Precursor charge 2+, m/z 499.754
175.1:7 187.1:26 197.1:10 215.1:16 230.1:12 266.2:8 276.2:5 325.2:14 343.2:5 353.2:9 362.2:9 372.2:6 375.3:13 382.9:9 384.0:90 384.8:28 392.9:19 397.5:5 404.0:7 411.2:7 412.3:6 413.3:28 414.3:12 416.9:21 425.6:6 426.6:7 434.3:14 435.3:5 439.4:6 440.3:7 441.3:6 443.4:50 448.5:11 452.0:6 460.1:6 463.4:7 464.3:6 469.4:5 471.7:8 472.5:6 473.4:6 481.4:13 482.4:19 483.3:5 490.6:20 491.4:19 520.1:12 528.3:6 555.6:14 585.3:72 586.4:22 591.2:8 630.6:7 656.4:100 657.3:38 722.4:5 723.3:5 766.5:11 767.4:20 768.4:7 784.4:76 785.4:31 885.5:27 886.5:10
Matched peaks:
y1 175.1
a2 187.1
b2-H2O 197.1
b2 215.1
y2 276.2
b3-H2O 325.2
b3 343.2
b7^2 362.2
y7^2 392.9
y3 413.3
y8^2 443.4
p-H2O^2 490.6
y4 528.3
y5 585.3
y6 656.4
y6 isotope 657.3
b7 723.3
y7-NH3 767.4
y7-NH3 isotope 768.4
y7 784.4
y7 isotope 785.4
y8 885.5
y8 isotope 886.5
Matches:
1. LTQAGDHTR 99%
Elemental formula: C40H67N15O15; Calculated mass: 997.4941 Da; Intensity explained: 56%; Bond coverage: 8 of 8; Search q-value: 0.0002; Neutral mass: 997.493 Da

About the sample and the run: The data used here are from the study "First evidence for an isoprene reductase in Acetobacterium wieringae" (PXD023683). Cleavage enzyme: trypsin. Peptides were fragmented with HCD and the spectra were recorded on Orbitrap Fusion Lumos. Low-resolution MS/MS; allow 0.5 m/z on fragment masses.